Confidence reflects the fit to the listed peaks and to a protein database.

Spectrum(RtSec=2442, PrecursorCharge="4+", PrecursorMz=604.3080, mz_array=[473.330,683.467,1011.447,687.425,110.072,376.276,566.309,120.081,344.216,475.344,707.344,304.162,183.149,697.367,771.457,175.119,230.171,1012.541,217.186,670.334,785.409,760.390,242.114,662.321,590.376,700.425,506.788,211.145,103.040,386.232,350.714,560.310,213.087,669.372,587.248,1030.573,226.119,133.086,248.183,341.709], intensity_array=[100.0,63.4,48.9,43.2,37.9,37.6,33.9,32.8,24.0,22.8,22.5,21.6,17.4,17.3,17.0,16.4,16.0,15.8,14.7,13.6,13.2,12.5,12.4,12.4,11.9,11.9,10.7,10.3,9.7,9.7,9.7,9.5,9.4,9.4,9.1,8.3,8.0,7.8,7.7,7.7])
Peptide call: [TMT6plex]-LGC[Carbamidomethyl]HPQTGFADIQGHPFFR
Certainty: probable, 90%
PTMs: a TMT 6/10/11-plex tag on the N-terminus and carbamidomethylation on C3 | Chemical formula: C107[13C]4H161N30[15N]O28S | Monoisotopic mass: 2413.1953 Da | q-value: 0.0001 | Neutral mass: 2413.203 Da
Assigned peaks: 175.119: y1; 566.309: y4; 760.390: y6; 560.310: b3; 697.367: b4; 707.344: b11++; 669.372: a4; 110.072: imm H; 120.081: imm F; 230.171: intact tag
Likely interfering peptide: [TMT6plex]-LQTQASATVPIPK[TMT6plex] [z=3] - 376.276: y1; 473.330: y2; 683.467: y4; 700.425: b4; 771.457: b5; 1030.573: b8

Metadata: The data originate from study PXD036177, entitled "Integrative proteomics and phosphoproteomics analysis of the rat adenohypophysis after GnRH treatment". Taxonomy: Rattus norvegicus. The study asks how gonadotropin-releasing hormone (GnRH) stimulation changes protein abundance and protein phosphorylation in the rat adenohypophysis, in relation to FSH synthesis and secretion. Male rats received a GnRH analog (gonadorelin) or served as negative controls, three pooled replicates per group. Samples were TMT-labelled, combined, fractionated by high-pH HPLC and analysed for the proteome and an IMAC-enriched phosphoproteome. Digestion enzyme: trypsin. MS/MS on Q Exactive HF, fragmentation by HCD.